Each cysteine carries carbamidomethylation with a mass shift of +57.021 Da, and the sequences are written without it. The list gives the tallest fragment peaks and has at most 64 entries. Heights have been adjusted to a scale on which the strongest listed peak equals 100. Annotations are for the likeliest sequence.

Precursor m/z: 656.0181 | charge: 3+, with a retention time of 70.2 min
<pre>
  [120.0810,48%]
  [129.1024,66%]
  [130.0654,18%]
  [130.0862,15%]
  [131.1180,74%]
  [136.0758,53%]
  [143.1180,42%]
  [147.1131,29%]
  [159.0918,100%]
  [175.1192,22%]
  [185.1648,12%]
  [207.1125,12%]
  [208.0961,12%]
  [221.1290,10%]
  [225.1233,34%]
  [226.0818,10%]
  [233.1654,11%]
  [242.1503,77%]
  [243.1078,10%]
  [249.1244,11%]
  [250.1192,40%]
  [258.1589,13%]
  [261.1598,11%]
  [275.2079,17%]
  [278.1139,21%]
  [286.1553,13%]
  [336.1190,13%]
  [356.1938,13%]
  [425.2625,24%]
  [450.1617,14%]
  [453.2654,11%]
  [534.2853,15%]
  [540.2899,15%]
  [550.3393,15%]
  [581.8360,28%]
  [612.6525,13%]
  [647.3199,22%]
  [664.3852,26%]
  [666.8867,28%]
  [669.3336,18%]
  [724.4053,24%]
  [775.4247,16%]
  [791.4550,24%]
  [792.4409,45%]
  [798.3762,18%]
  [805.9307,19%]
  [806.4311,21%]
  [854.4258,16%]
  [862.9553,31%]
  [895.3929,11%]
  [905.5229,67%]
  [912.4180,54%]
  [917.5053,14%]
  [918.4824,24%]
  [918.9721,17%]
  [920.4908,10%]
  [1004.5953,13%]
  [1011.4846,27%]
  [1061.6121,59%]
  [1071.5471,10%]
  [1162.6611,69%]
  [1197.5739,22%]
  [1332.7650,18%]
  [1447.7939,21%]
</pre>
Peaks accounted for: 147.1131 y(1) +K | 275.2079 y(2) +K | 550.3393 y(4) +FQ | 664.3852 y(5) +N | 792.4409 y(6) +Q | 905.5229 y(7) +L | 453.2654 y(7)²⁺ | 1004.5953 y(8) +V | 1061.6121 y(9) +G | 1162.6611 y(10) +T | 581.8360 y(10)²⁺ | 1332.7650 y(12) +GL | 666.8867 y(12)²⁺ | 1447.7939 y(13) +D | 724.4053 y(13)²⁺ | 805.9307 y(14)²⁺ +Y | 862.9553 y(15)²⁺ +N | 242.1503 b(2) +IQ | 356.1938 b(3) +N | 129.1024 y(1)-H2O | 130.0862 y(1)-NH3 | 225.1233 b(2)-NH3 | 243.1078 internal QN | 250.1192 internal NY-CO | 278.1139 internal NY | 336.1190 internal YDG | 450.1617 internal NYDG | 120.0810 Imm-F | 136.0758 Imm-Y | 806.4311 y(14)²⁺+i
Sequence: IQNYDGLTGVLQNFQKK
Posterior probability: 99%
Modifications: none; Chemical formula: C88H140N24O27; Precursor error: +0.3 ppm; Share of listed intensity explained: 56%; Bond coverage: 13 of 16; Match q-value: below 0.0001; Residues whose order the peaks leave open: I1-Q2, G6-L7, F14-Q15

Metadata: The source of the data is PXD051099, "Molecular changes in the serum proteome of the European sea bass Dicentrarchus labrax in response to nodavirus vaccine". The sample analysed here came from Dicentrarchus labrax. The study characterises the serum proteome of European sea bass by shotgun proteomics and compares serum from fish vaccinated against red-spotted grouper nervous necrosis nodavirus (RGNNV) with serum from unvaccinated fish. The sample: material: blood serum. Proteins were digested with trypsin. Instrument | Orbitrap Exploris 480.